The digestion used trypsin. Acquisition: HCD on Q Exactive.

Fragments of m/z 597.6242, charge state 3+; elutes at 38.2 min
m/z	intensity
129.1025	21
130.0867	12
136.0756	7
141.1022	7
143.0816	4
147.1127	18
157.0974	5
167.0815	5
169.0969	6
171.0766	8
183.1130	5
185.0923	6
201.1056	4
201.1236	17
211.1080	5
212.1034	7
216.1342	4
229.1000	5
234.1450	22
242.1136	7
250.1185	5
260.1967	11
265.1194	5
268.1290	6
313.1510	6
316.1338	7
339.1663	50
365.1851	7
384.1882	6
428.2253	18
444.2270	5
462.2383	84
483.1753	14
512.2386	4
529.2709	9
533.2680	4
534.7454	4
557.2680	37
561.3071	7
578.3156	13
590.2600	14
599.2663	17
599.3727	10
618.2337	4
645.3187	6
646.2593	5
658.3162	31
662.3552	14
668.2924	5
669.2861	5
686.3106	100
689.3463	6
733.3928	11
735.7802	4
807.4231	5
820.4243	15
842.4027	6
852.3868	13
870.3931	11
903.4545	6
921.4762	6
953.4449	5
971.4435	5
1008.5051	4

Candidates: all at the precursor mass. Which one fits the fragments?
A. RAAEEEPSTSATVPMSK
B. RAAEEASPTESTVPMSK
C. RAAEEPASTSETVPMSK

Best fit: A
b and y ions matched in the spectrum: 15 for A, 8 for B and 8 for C.

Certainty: 99%
Fragment assignments: {"y1": 147.1127, "y2": 234.1450, "y3": 365.1851, "y4": 462.2383, "y5": 561.3071, "y6": 662.3552, "y7": 733.3928, "y8": 820.4243, "y9": 921.4762, "y10": 1008.5051, "b4": 428.2253, "b5": 557.2680, "b6": 686.3106, "b8": 870.3931, "b9": 971.4435, "y1-18": 129.1025, "y1-17": 130.0867, "y2-18": 216.1342, "y4-18": 444.2270, "y9-18": 903.4545, "b6-17": 669.2861, "b8-18": 852.3868, "a5": 529.2709, "a6": 658.3162, "a8": 842.4027, "int(AA)": 143.0816, "int(PS-28)": 157.0974, "int(PS-18)": 167.0815, "int(TV-18)": 183.1130, "int(PS)": 185.0923, "int(PM-28)": 201.1056, "int(TV)": 201.1236, "int(PM)": 229.1000, "int(PMS)": 316.1338}